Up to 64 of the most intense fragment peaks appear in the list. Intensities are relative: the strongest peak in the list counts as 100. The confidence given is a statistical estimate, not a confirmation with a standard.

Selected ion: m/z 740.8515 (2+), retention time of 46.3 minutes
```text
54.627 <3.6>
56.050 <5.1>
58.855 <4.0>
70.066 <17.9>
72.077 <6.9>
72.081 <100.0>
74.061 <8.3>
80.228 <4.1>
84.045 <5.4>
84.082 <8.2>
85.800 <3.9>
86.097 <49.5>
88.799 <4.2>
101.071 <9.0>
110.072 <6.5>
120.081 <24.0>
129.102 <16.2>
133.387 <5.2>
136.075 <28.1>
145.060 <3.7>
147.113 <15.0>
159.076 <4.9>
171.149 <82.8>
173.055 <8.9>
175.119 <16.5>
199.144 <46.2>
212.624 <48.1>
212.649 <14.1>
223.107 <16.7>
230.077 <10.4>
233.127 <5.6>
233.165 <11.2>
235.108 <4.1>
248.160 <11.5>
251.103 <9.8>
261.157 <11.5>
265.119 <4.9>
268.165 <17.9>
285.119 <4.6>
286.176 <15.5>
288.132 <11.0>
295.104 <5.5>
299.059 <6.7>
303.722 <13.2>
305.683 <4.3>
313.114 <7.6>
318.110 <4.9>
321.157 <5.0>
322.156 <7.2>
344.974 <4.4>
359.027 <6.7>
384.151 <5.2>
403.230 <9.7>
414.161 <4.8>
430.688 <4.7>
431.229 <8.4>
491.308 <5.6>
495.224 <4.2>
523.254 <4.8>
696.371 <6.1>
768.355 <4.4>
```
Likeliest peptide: VVSYYTGTSDFNK
Conf.: confident
Runners-up: nothing close
Modified residues: none
Calculated mass: 1479.6882 Da
Error: +0.2 ppm
Matched intensity: 53%
Backbone bonds with an ion: 6 of 12
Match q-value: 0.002
Protein: ABC-type transport system for multi-copper enzyme maturation, permease component (FTRO_0070220, A0A3F3H0L4)
Location: 213-225
Species: Fructobacillus tropaeoli
Neutral mass: 1479.688 Da
Residues the ladder does not order: Y4-T6, G7-S9, D10-F11
Fragment annotation:
72.081,imm(V)
74.061,imm(T)
84.082,imm(K-NH3)
120.081,imm(F)
129.102,y1-H2O
136.075,imm(Y)
147.113,y1
159.076,int. TG
171.149,a2
199.144,b2
223.107,int. SY-CO
251.103,int. SY
261.157,y2
265.119,int. YT
268.165,b3-H2O
286.176,b3
431.229,b4-H2O
523.254,y4
768.355,y7

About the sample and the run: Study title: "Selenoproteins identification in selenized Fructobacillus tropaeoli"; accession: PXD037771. This sample is of Fructobacillus tropaeoli origin. Sample details: strain: CRL 2034; material: cell-free extract; medium: MRSf; time: 24 h growth; extract: size-exclusion chromatography selenium peak fraction, trypsin digest. Digestion enzyme: trypsin. The instrument in this experiment was Q Exactive HF; ions were fragmented by HCD.